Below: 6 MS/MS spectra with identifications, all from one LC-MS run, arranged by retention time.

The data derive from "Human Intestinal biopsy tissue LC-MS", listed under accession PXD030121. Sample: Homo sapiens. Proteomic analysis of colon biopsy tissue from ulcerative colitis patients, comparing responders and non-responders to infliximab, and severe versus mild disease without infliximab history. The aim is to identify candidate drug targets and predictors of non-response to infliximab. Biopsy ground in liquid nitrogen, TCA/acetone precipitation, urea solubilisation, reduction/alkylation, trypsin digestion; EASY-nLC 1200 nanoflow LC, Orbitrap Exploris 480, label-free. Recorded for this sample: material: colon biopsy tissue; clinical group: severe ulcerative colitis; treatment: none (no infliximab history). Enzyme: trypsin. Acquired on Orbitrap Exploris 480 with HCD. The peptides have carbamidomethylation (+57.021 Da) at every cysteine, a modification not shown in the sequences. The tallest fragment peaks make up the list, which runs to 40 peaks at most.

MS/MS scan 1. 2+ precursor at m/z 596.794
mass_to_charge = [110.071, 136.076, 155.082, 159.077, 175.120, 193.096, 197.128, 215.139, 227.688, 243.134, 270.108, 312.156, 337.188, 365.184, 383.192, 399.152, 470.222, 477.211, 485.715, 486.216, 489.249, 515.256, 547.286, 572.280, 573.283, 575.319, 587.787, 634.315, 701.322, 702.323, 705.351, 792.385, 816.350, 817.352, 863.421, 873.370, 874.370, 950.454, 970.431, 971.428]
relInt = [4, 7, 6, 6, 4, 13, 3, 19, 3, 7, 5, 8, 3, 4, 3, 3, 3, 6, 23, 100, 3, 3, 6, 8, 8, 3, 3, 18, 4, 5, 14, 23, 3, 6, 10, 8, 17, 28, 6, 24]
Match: ELSASASSSTPR (99%)
Calculated mass: 1191.5731 Da | Backbone bonds with an ion: 7 of 11 | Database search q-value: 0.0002 | Order not fixed by the main ion series: E1-L2, S8-P11
Marked peaks:
  175.120 y1
  215.139 a2
  243.134 b2
  312.156 b3-H2O
  383.192 b4-H2O
  470.222 b5-H2O
  547.286 y5
  587.787 precursor-H2O 2+
  634.315 y6
  705.351 y7
  792.385 y8
  863.421 y9
  950.454 y10
Another precursor seems to contribute: GYPGDEGGPGER, charge 2, m/z 595.76; its peaks: y5 515.256, y6 572.280, y7 701.322, y8 816.350, y9 873.370

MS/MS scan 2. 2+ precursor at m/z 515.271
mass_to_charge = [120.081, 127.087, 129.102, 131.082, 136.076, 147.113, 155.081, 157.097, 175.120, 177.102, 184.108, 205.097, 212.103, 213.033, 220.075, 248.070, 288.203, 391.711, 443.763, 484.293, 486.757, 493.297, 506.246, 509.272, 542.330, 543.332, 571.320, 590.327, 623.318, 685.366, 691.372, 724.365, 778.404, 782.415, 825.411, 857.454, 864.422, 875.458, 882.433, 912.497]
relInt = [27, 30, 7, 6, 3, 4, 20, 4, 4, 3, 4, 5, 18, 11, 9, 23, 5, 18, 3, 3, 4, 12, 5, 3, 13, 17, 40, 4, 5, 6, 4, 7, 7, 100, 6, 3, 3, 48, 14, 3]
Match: GPPSTSLGASR (99%)
Calculated mass: 1028.5251 Da | Backbone bonds with an ion: 6 of 10 | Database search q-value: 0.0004 | Order not fixed by the main ion series: S6-S10
Marked peaks:
  127.087 a2
  155.081 b2
  175.120 y1
  486.757 y10 2+
  590.327 y6
  691.372 y7
  778.404 y8
  857.454 y9-H2O
  875.458 y9

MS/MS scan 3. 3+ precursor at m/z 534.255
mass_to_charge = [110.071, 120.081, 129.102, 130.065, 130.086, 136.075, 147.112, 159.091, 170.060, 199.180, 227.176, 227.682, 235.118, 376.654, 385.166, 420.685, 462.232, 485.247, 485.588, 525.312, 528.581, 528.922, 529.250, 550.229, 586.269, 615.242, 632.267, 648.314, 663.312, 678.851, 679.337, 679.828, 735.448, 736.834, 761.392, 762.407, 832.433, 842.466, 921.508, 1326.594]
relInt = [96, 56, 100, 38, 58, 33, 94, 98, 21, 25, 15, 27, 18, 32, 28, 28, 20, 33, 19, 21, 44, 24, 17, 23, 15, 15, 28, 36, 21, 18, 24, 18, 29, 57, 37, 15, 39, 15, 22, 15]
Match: KDWSDHALWWEK (99%)
Calculated mass: 1599.7470 Da | Backbone bonds with an ion: 9 of 11 | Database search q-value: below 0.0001 | Order not fixed by the main ion series: D2-W3, S4-D5
Marked peaks:
  110.071 imm(H)
  129.102 y1-H2O
  130.086 y1-NH3
  147.112 y1
  159.091 imm(W)
  376.654 b6-NH3 2+
  385.166 b6 2+
  420.685 b7 2+
  462.232 y3
  485.247 y7 2+
  528.581 precursor-NH3 3+
  586.269 y9 2+
  615.242 b5-NH3
  632.267 b5
  648.314 y4
  663.312 b10 2+
  736.834 y11 2+
  761.392 y5
  832.433 y6

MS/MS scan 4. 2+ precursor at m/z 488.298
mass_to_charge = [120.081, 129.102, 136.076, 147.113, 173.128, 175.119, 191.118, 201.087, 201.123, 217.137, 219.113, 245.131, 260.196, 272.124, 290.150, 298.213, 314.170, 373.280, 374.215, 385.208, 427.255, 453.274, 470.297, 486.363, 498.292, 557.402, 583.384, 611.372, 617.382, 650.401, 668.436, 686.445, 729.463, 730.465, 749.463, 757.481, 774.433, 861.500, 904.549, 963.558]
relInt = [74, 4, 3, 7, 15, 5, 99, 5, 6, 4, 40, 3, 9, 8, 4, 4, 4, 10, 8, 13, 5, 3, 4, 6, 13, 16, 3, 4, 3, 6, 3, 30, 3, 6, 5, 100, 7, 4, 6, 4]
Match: AFAEALLLK (99%)
Calculated mass: 974.5801 Da | Backbone bonds with an ion: 8 of 8 | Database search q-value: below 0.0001 | Order not fixed by the main ion series: none
Marked peaks:
  120.081 imm(F)
  129.102 y1-H2O
  147.113 y1
  191.118 a2
  201.087 internal-AE
  219.113 b2
  260.196 y2
  272.124 internal-AEA
  290.150 b3
  298.213 internal-ALL
  314.170 internal-EAL
  373.280 y3
  385.208 internal-AEAL
  427.255 internal-EALL
  486.363 y4
  557.402 y5
  668.436 y6-H2O
  686.445 y6
  757.481 y7
  904.549 y8

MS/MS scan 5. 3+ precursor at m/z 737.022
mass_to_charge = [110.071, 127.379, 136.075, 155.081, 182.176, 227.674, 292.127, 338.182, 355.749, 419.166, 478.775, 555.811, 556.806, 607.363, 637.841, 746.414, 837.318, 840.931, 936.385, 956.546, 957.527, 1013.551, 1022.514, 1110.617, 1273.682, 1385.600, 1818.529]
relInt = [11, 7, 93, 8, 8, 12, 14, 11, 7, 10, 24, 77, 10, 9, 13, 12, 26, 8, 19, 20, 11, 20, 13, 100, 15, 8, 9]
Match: YQMGDQNVYPGPIDNSGLLK (90%)
Calculated mass: 2208.0521 Da | Backbone bonds with an ion: 7 of 19 | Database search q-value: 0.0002 | Order not fixed by the main ion series: Y1-Q2, M3-N7, P12-I13, D14-K20
Marked peaks:
  136.075 imm(Y)
  155.081 internal-PG
  292.127 b2
  478.775 y9 2+
  555.811 y11 2+
  746.414 y7
  837.318 b7
  936.385 b8
  956.546 y9
  1013.551 y10
  1110.617 y11
  1273.682 y12

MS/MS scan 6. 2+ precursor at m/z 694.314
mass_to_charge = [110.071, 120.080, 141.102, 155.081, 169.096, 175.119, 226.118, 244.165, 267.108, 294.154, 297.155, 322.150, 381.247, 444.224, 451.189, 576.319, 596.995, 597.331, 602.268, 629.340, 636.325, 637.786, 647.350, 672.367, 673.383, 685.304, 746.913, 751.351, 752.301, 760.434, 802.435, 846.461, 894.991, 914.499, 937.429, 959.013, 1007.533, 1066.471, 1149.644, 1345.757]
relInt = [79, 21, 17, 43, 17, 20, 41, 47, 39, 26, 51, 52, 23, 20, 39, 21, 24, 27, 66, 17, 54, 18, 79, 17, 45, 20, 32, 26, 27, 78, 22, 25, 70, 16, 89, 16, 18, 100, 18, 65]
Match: (ac)-AAHEWDWFQR (99%)
Calculated mass: 1386.6105 Da | Backbone bonds with an ion: 7 of 9 | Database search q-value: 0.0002 | Order not fixed by the main ion series: W7-Q9
Marked peaks:
  110.071 imm(H)
  120.080 imm(F)
  175.119 y1
  267.108 internal-HE
  294.154 a3
  322.150 b3
  451.189 b4
  602.268 y8 2+
  636.325 y4
  637.786 y9 2+
  685.304 precursor-H2O 2+
  751.351 y5
  752.301 b6
  937.429 y6
  1066.471 y7